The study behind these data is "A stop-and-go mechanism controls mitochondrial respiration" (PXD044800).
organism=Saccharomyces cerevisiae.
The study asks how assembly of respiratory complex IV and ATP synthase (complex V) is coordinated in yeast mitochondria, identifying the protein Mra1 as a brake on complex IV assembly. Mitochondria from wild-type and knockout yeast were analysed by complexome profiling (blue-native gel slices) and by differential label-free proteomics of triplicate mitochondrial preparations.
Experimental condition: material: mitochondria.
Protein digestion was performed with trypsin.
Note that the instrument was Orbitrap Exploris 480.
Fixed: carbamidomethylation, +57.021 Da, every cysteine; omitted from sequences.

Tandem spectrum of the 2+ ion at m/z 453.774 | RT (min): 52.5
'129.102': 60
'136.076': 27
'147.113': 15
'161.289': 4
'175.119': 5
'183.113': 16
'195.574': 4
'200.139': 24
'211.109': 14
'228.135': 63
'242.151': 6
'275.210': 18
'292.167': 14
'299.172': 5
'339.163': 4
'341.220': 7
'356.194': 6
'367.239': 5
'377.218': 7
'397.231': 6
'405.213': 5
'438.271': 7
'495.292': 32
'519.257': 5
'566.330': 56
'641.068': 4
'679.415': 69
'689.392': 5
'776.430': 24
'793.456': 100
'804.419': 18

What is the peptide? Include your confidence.
INLAGYKK
Match probability: 0.99
Not ruled out: none

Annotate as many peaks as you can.
y1 at 147.113, y2 at 275.210, y3 at 438.271, y4 at 495.292, y5 at 566.330, y6 at 679.415, y7 at 793.456, y7²⁺ at 397.231, b2 at 228.135, b3 at 341.220, y1-H2O at 129.102, y7-NH3 at 776.430, b2-NH3 at 211.109, a2 at 200.139, internal LAG at 242.151, internal YK at 292.167, internal NLA at 299.172, internal NLAG at 356.194, internal LAGY at 405.213, Imm-Y at 136.076

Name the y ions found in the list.
y1, y2, y3, y4, y5, y6 and y7.